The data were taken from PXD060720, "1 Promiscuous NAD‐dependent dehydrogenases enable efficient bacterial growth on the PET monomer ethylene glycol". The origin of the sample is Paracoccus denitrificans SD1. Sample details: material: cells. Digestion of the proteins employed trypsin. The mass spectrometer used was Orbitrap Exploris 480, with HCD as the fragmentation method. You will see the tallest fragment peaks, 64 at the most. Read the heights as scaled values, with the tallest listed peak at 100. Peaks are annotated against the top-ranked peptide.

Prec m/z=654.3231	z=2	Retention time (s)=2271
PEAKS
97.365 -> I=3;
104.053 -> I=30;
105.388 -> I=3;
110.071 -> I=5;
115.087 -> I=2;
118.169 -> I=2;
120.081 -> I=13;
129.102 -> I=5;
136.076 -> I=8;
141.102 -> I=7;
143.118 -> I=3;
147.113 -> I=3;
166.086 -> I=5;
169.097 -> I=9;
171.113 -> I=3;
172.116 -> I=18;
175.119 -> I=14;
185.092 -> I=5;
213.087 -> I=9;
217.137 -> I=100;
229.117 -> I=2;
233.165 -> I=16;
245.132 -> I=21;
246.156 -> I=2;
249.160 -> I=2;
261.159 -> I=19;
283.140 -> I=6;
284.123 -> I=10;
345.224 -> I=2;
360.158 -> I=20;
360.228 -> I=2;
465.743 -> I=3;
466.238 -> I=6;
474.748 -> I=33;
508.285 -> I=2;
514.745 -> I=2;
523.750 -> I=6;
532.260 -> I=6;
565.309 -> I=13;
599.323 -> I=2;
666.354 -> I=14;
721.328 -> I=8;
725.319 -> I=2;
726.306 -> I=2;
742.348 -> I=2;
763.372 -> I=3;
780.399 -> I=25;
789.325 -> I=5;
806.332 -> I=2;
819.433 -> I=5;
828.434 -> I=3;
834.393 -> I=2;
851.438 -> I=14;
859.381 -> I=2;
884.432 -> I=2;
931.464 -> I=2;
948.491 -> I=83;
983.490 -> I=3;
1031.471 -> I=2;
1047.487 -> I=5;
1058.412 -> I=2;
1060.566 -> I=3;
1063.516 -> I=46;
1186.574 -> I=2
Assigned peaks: 217.14 = a2, 948.49 = y9, 1063.52 = y10, 474.75 = y9 2+, 104.05 = M immonium, 780.40 = y7, 245.13 = b2, 360.16 = b3, 851.44 = y8, 175.12 = y1, 666.35 = y6, 565.31 = y5, 284.12 = int. DPA, 169.10 = int. PA, 213.09 = int. DP, 136.08 = Y immonium, 141.10 = int. PA-CO, 523.75 = y10-NH3 2+, 283.14 = int. PAN, 532.26 = y10 2+, 466.24 = y9-NH3 2+, 185.09 = int. DP-CO, 465.74 = y9-H2O 2+, 143.12 = int. VA-CO, 171.11 = int. VA, 763.37 = y7-NH3, 345.22 = y3, 726.31 = b7-NH3, 931.46 = y9-NH3, 508.29 = y4, 229.12 = int. ID, 246.16 = y2
Top candidate: MIDPANTGYVAR
Estimated confidence: almost certain
Next best: -
Modifications: none | Monoisotopic mass: 1306.6340 Da | Cleavages seen: 10 of 11 | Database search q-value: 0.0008 | From protein: CHAD domain containing protein (Pden_0072, A1AY45) | Protein positions: 182-193 | Observed mass: 1306.632 Da | Order not shown by the fragments: M1-I2